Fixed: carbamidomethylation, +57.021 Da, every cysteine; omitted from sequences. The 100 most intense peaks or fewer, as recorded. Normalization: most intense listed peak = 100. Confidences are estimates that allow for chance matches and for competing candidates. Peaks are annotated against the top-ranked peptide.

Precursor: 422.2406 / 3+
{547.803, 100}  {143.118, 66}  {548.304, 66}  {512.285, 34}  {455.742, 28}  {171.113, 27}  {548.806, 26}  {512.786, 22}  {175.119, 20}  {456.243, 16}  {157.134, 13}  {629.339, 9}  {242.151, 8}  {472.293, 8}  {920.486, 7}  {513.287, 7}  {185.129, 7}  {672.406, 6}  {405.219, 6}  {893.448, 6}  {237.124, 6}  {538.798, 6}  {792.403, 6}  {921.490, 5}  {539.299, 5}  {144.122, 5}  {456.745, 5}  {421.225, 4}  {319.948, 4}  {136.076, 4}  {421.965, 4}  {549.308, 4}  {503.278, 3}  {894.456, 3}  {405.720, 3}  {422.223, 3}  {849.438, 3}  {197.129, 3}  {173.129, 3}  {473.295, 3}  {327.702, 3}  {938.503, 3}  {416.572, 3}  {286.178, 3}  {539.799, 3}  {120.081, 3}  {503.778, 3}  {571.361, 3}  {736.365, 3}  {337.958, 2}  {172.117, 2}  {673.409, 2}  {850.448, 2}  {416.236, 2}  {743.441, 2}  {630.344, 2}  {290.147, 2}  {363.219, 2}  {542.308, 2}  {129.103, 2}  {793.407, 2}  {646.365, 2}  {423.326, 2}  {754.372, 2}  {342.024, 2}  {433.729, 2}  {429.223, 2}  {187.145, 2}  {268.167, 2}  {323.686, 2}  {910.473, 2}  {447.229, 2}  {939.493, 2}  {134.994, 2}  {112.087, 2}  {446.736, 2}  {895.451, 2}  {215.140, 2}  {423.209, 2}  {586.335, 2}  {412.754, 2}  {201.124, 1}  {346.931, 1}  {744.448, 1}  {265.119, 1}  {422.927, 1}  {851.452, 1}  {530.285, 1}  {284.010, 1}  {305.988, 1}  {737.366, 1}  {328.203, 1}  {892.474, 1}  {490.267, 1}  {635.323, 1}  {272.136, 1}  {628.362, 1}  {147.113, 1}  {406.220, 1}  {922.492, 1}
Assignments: {"112.087": "R-NH3 immonium", "136.076": "Y immonium", "143.118": "a(2)", "144.122": "a(2) isotope", "157.134": "internal-LA-CO", "171.113": "b(2)", "172.117": "b(2) isotope", "173.129": "internal-SL-CO", "175.119": "y(1)", "185.129": "internal-LA", "187.145": "internal-LT-CO", "197.129": "internal-LT-H2O", "201.124": "internal-SL", "215.140": "internal-LT", "237.124": "internal-TY-CO", "242.151": "b(3)", "265.119": "internal-TY", "268.167": "internal-ALT-H2O", "272.136": "y(2)-H2O", "286.178": "internal-ALT", "290.147": "y(2)", "323.686": "y(5)++", "405.219": "y(6)++", "405.720": "y(6)++ isotope", "406.220": "y(6)++ 2nd isotope", "416.236": "prec-H2O+++", "416.572": "prec-H2O+++ isotope", "429.223": "y(3)-NH3", "446.736": "y(7)-H2O++", "447.229": "y(7)-NH3++", "455.742": "y(7)++", "456.243": "y(7)++ isotope", "456.745": "y(7)++ 2nd isotope", "503.278": "y(8)-H2O++", "503.778": "y(8)-H2O++ isotope", "512.285": "y(8)++", "512.786": "y(8)++ isotope", "513.287": "y(8)++ 2nd isotope", "538.798": "y(9)-H2O++", "539.299": "y(9)-H2O++ isotope", "539.799": "y(9)-H2O++ 2nd isotope", "542.308": "y(4)-NH3", "547.803": "y(9)++", "548.304": "y(9)++ isotope", "548.806": "y(9)++ 2nd isotope", "549.308": "y(9)++ 3rd isotope", "629.339": "y(5)-NH3", "630.344": "y(5)-NH3 isotope", "646.365": "y(5)", "792.403": "y(6)-NH3", "793.407": "y(6)-NH3 isotope", "892.474": "y(7)-H2O", "893.448": "y(7)-NH3", "894.456": "y(7)-NH3 isotope", "910.473": "y(7)"}
Peptide: GLALTYSLRDR (99%)
Modified residues: none | Calculated mass: 1263.6935 Da | Precursor mass error: +5.1 ppm | From protein: Villin-like protein (VILL, O15195) | Residues: 188-198 | Species: Homo sapiens | Precursor neutral mass: 1263.700 Da | Order not shown by the fragments: G1-L2, S7-R9

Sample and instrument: The biological source of the sample is Homo sapiens. Digestion was done with trypsin. Fragmentation technique: HCD.